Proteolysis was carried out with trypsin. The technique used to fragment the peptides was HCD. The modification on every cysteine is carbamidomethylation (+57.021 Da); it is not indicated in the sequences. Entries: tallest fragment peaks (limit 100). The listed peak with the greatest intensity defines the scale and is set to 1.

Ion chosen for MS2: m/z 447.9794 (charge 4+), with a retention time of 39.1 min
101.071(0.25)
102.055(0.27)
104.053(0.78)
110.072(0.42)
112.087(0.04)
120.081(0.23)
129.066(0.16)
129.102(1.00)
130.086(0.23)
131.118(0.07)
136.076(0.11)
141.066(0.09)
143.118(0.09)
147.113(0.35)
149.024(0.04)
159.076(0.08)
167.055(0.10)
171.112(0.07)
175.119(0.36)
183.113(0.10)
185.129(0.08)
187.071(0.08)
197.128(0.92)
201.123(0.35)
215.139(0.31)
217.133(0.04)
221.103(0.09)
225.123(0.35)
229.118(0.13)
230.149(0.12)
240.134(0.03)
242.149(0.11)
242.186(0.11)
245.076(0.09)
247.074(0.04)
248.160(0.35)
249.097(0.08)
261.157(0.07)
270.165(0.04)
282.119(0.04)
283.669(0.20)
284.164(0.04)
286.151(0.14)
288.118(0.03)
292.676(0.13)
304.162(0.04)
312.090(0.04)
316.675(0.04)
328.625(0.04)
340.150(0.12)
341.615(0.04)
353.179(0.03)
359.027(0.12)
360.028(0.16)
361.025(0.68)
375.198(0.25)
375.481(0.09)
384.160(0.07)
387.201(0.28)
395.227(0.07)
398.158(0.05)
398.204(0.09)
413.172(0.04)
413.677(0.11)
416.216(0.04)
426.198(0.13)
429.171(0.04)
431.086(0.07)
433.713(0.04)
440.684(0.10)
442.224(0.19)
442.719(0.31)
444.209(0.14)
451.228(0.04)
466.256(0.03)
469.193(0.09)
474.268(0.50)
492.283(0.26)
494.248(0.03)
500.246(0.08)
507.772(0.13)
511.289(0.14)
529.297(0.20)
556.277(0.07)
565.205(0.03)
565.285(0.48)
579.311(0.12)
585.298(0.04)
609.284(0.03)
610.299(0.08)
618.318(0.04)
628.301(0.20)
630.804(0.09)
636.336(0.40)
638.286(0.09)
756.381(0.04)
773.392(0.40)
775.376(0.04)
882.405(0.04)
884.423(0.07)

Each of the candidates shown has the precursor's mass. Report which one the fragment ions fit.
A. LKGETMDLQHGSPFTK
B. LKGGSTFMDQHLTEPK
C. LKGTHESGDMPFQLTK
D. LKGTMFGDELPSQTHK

LKGETMDLQHGSPFTK, labeled A. The b and y ions that match come to 14 for A, 2 for B, 3 for C and 3 for D.

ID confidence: 99%
What each peak is: immonium Q 101.071, immonium E 102.055, immonium M 104.053, immonium H 110.072, immonium F 120.081, y1-18 129.102, y1-17 130.086, y1 147.113, internal GE-28 159.076, internal GE 187.071, internal DL-28 201.123, internal DL 229.118, y2-18 230.149, internal LQ 242.149, b2 242.186, internal MD 247.074, y2 248.160, internal HGS 282.119, internal GET 288.118, y7^2+ 387.201, y3 395.227, internal KGET 416.216, y8-18^2+ 442.224, y8-17^2+ 442.719, y8^2+ 451.228, y4-18 474.268, y4 492.283, b9-17^2+ 500.246, y9^2+ 507.772, b5-18 511.289, b5 529.297, y10-18^2+ 556.277, y10^2+ 565.285, y5 579.311, y6-18 618.318, y11^2+ 630.804, y6 636.336, y7 773.392, y8-17 884.423